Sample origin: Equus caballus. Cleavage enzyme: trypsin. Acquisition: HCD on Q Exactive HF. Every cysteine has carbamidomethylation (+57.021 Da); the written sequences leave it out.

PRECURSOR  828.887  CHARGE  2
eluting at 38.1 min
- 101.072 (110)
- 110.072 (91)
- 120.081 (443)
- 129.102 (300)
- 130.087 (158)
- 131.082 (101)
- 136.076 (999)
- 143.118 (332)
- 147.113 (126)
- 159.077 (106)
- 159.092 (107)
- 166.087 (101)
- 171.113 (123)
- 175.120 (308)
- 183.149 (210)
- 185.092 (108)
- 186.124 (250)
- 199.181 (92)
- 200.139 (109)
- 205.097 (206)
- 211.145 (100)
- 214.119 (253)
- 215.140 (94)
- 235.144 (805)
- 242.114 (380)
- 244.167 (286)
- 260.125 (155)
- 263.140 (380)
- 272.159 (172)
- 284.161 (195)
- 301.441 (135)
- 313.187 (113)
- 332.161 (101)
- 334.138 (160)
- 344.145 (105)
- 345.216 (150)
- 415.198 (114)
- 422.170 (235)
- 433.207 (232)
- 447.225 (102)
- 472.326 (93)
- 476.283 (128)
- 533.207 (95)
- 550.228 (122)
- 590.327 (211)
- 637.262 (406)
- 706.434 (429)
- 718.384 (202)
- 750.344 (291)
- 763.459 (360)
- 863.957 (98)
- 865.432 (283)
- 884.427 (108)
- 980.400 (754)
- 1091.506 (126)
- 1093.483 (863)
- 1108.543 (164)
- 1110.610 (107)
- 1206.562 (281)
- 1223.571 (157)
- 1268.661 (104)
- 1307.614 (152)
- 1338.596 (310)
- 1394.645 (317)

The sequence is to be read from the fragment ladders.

The neutral mass of the precursor (m/z 828.887, 2+) is 1655.759 Da.

y ladder as read from the C-terminus, with water plus a proton (19.018) as the base:
y1 147.113: +128.095 = K
y3 422.170: +275.057 = perhaps C(+57.02) + D (order unknown)
y4 550.228: +128.058 = Q
y5 637.262: +87.034 = S
y6 750.344: +113.082 = L/I
y8 980.400: +230.056 = possibly D + D
y9 1093.483: +113.083 = L/I
y10 1206.562: +113.079 = L/I
y11 1307.614: +101.052 = T
y12 1394.645: +87.031 = S
Last y ion to whole peptide (MH+): 262.12 = perhaps V + Y (order unknown)

So far the sequence reads [gap 262.12]STLL[gap 230.056]LSQ[gap 275.057]K, with masses in place of the unread parts. Mass does not tell L from I, so L stands for either.

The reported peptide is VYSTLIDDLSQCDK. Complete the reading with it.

262.12: VY, 262.132 by calculation
230.056: DD, 230.054 by calculation
275.057: C[Carbamidomethyl]D, 275.058 by calculation
The peptide's calculated mass is 1655.771 Da.

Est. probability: 0.90
Assigned peaks: y1 = 147.11, y3 = 422.17, y4 = 550.23, y5 = 637.26, y6 = 750.34, y8 = 980.40, y9 = 1093.48, y10 = 1206.56, y11 = 1307.61, y12 = 1394.65, b2 = 263.14, y1-H2O = 129.10, y1-NH3 = 130.09, y4-NH3 = 533.21, b3-H2O = 332.16, b4-H2O = 433.21, a2 = 235.14, TL internal = 215.14, IDD internal = 344.15, immonium Q = 101.07, immonium Y = 136.08